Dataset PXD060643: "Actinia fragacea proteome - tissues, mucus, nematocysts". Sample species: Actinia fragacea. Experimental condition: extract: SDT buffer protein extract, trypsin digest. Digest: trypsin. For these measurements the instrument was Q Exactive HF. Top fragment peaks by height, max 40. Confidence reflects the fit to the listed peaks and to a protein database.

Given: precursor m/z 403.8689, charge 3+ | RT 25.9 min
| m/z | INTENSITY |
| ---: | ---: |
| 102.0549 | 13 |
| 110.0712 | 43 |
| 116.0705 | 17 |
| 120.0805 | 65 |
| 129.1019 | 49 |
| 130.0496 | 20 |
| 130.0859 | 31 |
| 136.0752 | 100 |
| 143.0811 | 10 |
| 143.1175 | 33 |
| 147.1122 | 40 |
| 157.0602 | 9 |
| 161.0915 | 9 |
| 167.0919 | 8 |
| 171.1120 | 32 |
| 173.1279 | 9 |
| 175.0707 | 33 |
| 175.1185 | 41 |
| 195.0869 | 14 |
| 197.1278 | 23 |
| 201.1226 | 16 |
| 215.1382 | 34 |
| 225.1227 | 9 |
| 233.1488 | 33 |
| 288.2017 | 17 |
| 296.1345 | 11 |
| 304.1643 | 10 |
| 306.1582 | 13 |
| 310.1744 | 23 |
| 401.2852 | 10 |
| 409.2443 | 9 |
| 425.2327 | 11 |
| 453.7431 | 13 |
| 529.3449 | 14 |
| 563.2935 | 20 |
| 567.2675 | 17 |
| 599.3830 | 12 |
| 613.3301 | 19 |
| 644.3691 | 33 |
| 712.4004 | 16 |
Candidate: DSTGHVGFVYK
Conf.: 99%
Calculated mass: 1208.5826 Da | Precursor error: +1.9 ppm | Measured neutral mass: 1208.585 Da | Order not shown by the fragments: D1-T3, G7-F8
Matched peaks:
ion	m/z
y1	147.1122
y2	310.1744
y3	409.2443
y5	613.3301
y6	712.4004
y7²⁺	425.2327
y8²⁺	453.7431
y1-H2O	129.1019
y1-NH3	130.0859
a2	175.0707
int(GH-CO)	167.0919
int(GH)	195.0869
int(TGH)	296.1345
int(VGF)	304.1643
immonium H	110.0712
immonium F	120.0805
immonium Y	136.0752